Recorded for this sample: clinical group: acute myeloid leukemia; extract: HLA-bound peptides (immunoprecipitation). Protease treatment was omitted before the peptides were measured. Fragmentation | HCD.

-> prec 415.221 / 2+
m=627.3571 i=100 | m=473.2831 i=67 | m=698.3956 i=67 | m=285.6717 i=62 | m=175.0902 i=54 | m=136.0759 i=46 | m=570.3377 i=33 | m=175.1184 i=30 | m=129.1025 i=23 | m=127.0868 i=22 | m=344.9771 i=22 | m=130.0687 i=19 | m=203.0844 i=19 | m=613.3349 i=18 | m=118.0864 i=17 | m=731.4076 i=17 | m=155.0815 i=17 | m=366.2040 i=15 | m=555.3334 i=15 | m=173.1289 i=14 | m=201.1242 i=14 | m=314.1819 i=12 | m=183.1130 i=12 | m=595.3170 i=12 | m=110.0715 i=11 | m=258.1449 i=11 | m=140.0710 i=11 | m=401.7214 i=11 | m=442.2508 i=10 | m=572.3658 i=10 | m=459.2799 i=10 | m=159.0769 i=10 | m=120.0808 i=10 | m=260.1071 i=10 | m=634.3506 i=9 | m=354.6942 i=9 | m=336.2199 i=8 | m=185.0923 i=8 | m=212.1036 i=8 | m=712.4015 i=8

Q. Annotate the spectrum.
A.
175.1184 → y1 +R
473.2831 → y5
570.3377 → y6 +P
285.6717 → y6^2
627.3571 → y7 +G
314.1819 → y7^2
698.3956 → y8 +A
203.0844 → b2 +MA
260.1071 → b3 +G
175.0902 → a2
127.0868 → int GP-CO
155.0815 → int GP
212.1036 → int GPG

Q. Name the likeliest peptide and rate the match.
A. MAGPGGLAR - 0.99

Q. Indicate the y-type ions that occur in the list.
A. y1, y5, y6, y7 and y8.

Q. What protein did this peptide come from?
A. ETS domain-containing protein Elk-1 (ELK1, P19419), residues 139 to 147.

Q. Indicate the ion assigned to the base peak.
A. Assignment for m/z 627.3571: y7, i.e. the last 7 residues (GPGGLAR), charge 1+.

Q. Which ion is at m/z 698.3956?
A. The ion y8 accounts for m/z 698.3956: the last 8 residues (AGPGGLAR), charge 1+.